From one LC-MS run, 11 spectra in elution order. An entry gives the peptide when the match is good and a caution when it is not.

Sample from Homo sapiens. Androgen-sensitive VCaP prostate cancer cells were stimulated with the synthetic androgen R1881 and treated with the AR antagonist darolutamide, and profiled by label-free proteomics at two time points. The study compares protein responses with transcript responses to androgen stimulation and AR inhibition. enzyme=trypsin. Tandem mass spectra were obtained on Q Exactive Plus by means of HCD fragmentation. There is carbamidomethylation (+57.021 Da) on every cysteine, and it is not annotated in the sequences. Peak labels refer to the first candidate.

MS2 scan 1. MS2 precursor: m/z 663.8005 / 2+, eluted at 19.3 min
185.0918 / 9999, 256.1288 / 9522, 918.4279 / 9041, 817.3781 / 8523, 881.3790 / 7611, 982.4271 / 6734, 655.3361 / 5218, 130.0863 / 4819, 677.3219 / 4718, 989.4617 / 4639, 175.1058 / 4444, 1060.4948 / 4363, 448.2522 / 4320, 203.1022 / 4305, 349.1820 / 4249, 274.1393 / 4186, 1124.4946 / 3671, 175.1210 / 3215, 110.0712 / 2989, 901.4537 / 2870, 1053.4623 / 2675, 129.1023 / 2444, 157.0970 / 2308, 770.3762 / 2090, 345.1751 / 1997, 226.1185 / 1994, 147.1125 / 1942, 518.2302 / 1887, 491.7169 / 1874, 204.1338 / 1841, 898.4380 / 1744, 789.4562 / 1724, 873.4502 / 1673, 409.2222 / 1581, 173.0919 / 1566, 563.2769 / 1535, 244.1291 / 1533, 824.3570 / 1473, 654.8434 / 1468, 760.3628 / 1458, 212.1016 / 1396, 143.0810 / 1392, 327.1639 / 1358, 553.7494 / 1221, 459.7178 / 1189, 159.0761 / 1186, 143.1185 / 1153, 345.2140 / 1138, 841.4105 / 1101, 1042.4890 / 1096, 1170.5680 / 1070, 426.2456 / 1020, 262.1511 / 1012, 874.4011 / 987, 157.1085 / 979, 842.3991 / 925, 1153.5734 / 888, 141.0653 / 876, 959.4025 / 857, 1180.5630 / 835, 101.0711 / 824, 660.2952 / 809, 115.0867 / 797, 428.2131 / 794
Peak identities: 175.1210 [y1] | 262.1511 [y2] | 349.1820 [y3] | 448.2522 [y4] | 563.2769 [y5] | 677.3219 [y6] | 824.3570 [y7] | 881.3790 [y8] | 982.4271 [y9] | 491.7169 [y9++] | 1053.4623 [y10] | 1124.4946 [y11] | 203.1022 [b2] | 274.1393 [b3] | 345.1751 [b4] | 157.1085 [y1-H2O] | 660.2952 [y6-NH3] | 760.3628 [y7-CH4SO] | 817.3781 [y8-CH4SO] | 918.4279 [y9-CH4SO] | 459.7178 [y9-CH4SO++] | 989.4617 [y10-CH4SO] | 518.2302 [y10-H2O++] | 1060.4948 [y11-CH4SO] | 553.7494 [y11-H2O++] | 185.0918 [b2-H2O] | 256.1288 [b3-H2O] | 327.1639 [b4-H2O] | 428.2131 [b5-H2O] | 175.1058 [a2] | 115.0867 [AA-CO internal] | 141.0653 [TG-H2O internal] | 143.0810 [AA internal] | 159.0761 [TG internal] | 173.0919 [TA internal] | 226.1185 [TAA-H2O internal] | 244.1291 [TAA internal]
Peptide call: TTAATGM(ox)NDVSSR
Est. probability: 99%
Could also be: none in contention

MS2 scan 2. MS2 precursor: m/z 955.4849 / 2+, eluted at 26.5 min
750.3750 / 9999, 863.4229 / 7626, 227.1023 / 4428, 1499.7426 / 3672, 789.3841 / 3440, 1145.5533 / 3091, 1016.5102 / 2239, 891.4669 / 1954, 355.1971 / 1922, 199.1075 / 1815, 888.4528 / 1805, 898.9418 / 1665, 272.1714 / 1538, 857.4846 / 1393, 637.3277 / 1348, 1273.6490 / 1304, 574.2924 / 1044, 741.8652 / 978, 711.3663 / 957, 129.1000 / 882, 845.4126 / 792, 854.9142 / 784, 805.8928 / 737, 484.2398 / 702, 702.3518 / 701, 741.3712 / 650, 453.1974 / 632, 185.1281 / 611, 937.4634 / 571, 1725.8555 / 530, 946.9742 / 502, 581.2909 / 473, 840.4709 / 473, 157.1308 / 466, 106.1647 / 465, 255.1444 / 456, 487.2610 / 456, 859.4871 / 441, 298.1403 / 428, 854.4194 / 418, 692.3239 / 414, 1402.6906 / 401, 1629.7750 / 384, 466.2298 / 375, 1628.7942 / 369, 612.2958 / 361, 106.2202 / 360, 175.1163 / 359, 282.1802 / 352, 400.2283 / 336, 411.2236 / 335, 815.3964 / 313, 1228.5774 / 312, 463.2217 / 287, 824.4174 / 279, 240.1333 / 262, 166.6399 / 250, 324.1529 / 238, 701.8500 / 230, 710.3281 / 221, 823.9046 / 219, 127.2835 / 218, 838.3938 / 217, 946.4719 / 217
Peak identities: 175.1163 [y1] | 272.1714 [y2] | 400.2283 [y3] | 487.2610 [y4] | 574.2924 [y5] | 702.3518 [y6] | 789.3841 [y7] | 888.4528 [y8] | 1016.5102 [y9] | 1145.5533 [y10] | 1273.6490 [y11] | 1402.6906 [y12] | 701.8500 [y12++] | 1499.7426 [y13] | 750.3750 [y13++] | 1628.7942 [y14] | 863.4229 [y15++] | 898.9418 [y16++] | 185.1281 [b2] | 282.1802 [b3] | 411.2236 [b4] | 255.1444 [y2-NH3] | 741.3712 [y13-H2O++] | 741.8652 [y13-NH3++] | 805.8928 [y14-H2O++] | 854.4194 [y15-H2O++] | 854.9142 [y15-NH3++] | 157.1308 [a2] | 946.4719 [p-H2O++] | 946.9742 [p-NH3++] | 199.1075 [PE-CO internal] | 227.1023 [PE internal] | 298.1403 [APE internal] | 324.1529 [PEP internal] | 355.1971 [PEK internal] | 453.1974 [PEPE internal] | 484.2398 [EPEK internal] | 581.2909 [PEPEK internal] | 612.2958 [PEKEQ internal] | 711.3663 [PEKEQV internal]
Peptide call: LAPEPEKEQVSQSSQPR
Est. probability: 99%
Could also be: none in contention

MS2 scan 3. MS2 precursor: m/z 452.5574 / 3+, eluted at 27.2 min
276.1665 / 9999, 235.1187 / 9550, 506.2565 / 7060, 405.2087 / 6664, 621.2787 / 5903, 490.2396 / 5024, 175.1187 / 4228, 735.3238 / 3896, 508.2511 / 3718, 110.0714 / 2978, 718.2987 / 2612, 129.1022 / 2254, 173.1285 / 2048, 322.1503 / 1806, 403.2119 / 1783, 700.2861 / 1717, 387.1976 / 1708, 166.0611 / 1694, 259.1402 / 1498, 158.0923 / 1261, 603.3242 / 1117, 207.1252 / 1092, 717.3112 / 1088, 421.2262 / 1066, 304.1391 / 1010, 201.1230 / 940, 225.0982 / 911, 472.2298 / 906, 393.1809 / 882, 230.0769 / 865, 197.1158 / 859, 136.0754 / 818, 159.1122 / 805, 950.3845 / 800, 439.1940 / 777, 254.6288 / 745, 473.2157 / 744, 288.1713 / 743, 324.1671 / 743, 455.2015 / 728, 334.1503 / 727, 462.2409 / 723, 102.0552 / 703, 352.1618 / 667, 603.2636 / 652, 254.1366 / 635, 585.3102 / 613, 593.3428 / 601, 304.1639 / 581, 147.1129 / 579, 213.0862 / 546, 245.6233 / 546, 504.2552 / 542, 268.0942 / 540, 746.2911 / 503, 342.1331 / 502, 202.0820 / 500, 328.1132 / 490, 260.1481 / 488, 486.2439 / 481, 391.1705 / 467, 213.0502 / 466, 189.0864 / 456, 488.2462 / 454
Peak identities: no ion series assigned
Peptide call: no reliable match

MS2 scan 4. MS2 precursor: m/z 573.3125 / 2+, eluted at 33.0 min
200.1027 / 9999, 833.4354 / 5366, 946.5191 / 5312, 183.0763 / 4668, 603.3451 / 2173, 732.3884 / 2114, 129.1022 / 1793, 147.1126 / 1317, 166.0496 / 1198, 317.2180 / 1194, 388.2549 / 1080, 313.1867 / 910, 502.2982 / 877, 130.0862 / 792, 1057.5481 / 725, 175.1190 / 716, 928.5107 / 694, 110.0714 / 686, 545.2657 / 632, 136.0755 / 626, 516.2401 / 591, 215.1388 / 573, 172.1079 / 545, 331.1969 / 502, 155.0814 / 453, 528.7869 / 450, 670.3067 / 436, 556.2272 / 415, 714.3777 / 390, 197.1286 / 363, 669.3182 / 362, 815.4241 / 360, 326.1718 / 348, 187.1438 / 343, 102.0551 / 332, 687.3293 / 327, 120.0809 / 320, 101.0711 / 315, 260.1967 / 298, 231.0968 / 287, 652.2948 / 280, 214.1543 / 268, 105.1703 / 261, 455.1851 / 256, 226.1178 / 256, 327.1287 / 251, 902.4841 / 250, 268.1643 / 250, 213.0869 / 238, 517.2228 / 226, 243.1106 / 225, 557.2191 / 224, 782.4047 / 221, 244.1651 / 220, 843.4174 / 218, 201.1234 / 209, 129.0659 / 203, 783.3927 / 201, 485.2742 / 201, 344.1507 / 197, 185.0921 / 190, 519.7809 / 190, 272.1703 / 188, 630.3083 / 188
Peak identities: 147.1126 [y1] | 260.1967 [y2] | 317.2180 [y3] | 388.2549 [y4] | 502.2982 [y5] | 603.3451 [y6] | 732.3884 [y7] | 833.4354 [y8] | 946.5191 [y9] | 200.1027 [b2] | 313.1867 [b3] | 129.1022 [y1-H2O] | 130.0862 [y1-NH3] | 485.2742 [y5-NH3] | 714.3777 [y7-H2O] | 815.4241 [y8-H2O] | 928.5107 [y9-H2O] | 1057.5481 [y10-NH3] | 528.7869 [y10-H2O++] | 183.0763 [b2-NH3] | 172.1079 [a2] | 129.0659 [AG internal] | 187.1438 [LT-CO internal] | 197.1286 [LT-H2O internal] | 213.0869 [TE-H2O internal] | 215.1388 [LT internal] | 231.0968 [TE internal] | 243.1106 [NAG internal] | 101.0711 [imm. Q] | 102.0551 [imm. E]
Peptide call: AQLTETNAGIK
Est. probability: 99%
Could also be: none in contention

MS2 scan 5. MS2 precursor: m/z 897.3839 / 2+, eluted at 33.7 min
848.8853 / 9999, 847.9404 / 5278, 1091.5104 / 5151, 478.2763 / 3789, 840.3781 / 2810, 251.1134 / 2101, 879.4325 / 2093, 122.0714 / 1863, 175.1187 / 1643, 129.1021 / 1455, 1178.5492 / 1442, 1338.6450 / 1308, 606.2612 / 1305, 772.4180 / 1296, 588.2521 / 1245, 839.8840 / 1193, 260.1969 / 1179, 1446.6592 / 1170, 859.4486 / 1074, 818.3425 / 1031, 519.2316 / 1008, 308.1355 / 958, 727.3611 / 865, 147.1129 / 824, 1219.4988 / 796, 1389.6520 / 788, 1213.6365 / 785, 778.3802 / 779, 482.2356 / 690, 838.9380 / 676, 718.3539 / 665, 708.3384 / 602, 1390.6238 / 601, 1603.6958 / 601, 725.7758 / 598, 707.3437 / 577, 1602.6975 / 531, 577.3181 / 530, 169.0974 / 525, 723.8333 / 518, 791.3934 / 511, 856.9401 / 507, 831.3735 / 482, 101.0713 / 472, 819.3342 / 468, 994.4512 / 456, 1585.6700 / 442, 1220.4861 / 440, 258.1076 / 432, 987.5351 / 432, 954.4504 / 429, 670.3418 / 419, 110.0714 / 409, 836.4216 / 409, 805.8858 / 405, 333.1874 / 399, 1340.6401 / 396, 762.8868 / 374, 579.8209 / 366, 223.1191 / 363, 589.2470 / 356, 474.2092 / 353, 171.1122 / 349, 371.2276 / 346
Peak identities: no ion series assigned
Peptide call: not identified

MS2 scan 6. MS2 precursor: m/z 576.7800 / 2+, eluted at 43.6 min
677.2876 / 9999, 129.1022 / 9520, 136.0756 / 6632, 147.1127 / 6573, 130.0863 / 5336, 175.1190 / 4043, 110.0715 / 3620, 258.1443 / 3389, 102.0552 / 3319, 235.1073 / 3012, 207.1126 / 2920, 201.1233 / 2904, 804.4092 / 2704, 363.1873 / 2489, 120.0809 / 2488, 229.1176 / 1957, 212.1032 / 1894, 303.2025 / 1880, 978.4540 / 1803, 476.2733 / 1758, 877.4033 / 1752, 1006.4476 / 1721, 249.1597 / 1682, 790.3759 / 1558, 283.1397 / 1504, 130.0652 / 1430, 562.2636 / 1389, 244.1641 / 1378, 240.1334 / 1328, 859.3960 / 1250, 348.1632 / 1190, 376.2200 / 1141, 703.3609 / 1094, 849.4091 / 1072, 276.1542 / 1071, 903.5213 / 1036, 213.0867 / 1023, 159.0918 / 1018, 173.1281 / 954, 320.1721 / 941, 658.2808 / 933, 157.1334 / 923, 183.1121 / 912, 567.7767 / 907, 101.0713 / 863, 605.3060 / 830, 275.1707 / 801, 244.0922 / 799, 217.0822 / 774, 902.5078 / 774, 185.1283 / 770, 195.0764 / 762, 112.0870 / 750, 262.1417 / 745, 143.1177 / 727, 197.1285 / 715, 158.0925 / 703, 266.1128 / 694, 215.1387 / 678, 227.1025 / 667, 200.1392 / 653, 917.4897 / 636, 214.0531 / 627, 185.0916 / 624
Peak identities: no ion series assigned
Peptide call: unassigned

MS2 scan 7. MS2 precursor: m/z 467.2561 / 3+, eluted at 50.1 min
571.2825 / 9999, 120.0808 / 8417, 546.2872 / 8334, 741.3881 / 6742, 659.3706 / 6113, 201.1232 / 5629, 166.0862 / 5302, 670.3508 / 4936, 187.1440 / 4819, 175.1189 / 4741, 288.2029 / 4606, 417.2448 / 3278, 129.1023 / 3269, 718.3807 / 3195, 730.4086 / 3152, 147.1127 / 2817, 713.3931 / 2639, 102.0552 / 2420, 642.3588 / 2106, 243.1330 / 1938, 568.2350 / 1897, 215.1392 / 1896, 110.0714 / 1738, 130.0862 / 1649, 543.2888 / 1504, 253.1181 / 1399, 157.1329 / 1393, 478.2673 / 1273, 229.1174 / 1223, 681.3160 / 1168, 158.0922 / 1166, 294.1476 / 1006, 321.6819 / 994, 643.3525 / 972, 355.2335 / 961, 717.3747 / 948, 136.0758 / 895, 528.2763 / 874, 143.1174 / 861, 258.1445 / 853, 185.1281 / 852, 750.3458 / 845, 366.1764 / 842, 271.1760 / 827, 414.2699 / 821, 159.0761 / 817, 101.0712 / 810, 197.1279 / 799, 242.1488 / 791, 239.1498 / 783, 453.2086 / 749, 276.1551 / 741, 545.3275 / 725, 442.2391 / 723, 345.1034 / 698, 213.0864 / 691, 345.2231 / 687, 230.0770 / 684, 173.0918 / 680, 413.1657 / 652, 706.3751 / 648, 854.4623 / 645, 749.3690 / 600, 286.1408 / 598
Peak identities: 175.1189 [y1] | 288.2029 [y2] | 417.2448 [y3] | 546.2872 [y4] | 659.3706 [y5] | 730.4086 [y6] | 442.2391 [b4] | 571.2825 [b5] | 670.3508 [b6] | 741.3881 [b7] | 158.0922 [y1-NH3] | 271.1760 [y2-NH3] | 528.2763 [y4-H2O] | 239.1498 [b2-NH3] | 120.0808 [b2-NH3++] | 543.2888 [a5] | 642.3588 [a6] | 713.3931 [a7] | 157.1329 [AL-CO internal] | 185.1281 [AL internal] | 201.1232 [EV-CO internal] | 215.1392 [LE-CO internal] | 229.1174 [EV internal] | 243.1330 [LE internal] | 286.1408 [GEV internal] | 102.0552 [imm. E]
Peptide call: VREGEVALEELR
Est. probability: 99%
Could also be: none in contention

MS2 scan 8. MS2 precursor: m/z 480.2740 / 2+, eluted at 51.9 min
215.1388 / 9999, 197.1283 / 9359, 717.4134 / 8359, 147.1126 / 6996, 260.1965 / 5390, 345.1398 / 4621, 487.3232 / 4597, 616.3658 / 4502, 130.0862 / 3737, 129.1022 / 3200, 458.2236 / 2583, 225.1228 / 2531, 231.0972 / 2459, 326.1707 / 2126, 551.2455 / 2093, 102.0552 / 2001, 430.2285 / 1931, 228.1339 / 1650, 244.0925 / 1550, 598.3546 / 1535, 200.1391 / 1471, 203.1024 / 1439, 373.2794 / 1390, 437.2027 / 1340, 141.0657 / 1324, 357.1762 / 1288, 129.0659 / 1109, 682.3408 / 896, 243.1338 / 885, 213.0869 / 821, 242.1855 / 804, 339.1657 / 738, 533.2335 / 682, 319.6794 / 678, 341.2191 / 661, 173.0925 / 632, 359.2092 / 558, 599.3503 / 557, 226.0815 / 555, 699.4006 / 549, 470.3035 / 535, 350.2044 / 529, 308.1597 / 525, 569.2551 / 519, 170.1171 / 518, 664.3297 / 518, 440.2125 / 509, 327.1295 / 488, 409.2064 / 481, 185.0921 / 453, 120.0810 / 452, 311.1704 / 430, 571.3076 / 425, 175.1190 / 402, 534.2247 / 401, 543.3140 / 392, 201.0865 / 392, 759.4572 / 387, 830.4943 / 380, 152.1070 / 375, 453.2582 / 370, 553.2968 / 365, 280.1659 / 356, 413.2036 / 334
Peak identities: 147.1126 [y1] | 260.1965 [y2] | 373.2794 [y3] | 487.3232 [y4] | 616.3658 [y5] | 717.4134 [y6] | 359.2092 [y6++] | 830.4943 [y7] | 243.1338 [b2] | 129.1022 [y1-H2O] | 130.0862 [y1-NH3] | 242.1855 [y2-H2O] | 598.3546 [y5-H2O] | 699.4006 [y6-H2O] | 350.2044 [y6-H2O++] | 225.1228 [b2-H2O] | 326.1707 [b3-H2O] | 569.2551 [b5-H2O] | 682.3408 [b6-H2O] | 102.0552 [a1] | 215.1388 [a2] | 200.1391 [NI-CO internal] | 203.1024 [TE-CO internal] | 213.0869 [TE-H2O internal] | 226.0815 [EN-H2O internal] | 228.1339 [NI internal] | 231.0972 [TE internal] | 244.0925 [EN internal] | 327.1295 [TEN-H2O internal] | 339.1657 [ENI-H2O internal] | 341.2191 [NIL internal] | 345.1398 [TEN internal] | 357.1762 [ENI internal] | 458.2236 [LTEN internal]
Peptide call: ELTENILK
Est. probability: 99%
Could also be: none in contention

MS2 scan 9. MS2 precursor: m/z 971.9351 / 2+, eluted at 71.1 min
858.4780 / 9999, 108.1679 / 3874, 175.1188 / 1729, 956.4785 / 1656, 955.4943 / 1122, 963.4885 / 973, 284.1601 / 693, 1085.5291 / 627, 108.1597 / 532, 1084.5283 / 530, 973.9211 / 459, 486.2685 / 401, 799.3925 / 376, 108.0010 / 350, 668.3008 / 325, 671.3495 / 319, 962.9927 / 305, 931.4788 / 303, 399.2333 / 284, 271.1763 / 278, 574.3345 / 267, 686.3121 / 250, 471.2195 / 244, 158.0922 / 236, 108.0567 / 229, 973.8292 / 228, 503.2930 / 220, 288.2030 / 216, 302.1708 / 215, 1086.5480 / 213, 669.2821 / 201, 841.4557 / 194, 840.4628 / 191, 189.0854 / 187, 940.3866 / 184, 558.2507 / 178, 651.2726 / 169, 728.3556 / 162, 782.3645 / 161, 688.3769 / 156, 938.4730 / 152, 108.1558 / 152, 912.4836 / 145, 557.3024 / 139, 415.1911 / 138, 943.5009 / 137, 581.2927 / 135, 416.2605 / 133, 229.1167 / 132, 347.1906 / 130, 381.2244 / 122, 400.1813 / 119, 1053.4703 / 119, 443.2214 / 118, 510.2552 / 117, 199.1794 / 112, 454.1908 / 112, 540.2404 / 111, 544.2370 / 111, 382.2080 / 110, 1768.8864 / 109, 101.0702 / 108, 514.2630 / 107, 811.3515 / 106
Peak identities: 347.1906 [y3] | 510.2552 [y4] | 581.2927 [y5] | 811.3515 [y7] | 940.3866 [y8] | 1053.4703 [y9] | 189.0854 [b2] | 302.1708 [b3] | 284.1601 [b3-H2O]
Peptide call: TSLIDMNDIEDDAYAEK
Est. probability: 90%
Could also be: none in contention

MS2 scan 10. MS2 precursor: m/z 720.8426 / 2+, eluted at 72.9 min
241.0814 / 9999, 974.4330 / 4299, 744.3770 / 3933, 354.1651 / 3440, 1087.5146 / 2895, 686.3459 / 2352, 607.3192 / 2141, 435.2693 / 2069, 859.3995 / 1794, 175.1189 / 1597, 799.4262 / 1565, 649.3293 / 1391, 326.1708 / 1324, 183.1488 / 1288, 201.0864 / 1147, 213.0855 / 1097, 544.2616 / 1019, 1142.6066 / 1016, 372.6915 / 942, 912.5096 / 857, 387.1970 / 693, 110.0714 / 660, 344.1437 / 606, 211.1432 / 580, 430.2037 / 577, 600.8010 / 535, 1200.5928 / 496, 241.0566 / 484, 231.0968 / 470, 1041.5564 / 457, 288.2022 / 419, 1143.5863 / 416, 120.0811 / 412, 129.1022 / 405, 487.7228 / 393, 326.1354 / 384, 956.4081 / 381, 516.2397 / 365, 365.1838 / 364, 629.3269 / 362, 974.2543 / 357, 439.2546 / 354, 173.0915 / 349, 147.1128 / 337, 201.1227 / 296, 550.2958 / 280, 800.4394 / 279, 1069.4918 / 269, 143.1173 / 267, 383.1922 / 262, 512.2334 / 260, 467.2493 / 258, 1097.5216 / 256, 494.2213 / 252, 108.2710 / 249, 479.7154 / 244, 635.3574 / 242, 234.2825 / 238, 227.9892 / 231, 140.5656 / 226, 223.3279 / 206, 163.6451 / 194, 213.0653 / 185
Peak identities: no ion series assigned
Peptide call: no reliable match

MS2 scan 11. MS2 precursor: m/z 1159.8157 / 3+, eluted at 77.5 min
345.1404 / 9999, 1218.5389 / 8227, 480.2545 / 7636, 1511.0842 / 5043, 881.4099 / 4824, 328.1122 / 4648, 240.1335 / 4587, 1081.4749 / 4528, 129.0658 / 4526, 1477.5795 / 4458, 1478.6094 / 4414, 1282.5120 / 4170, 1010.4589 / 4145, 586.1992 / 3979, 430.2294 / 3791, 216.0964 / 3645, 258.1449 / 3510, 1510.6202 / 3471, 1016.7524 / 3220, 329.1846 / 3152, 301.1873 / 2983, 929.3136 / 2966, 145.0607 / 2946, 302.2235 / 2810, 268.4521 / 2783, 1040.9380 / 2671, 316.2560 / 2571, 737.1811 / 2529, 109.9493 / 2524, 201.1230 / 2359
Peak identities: no ion series assigned
Peptide call: unknown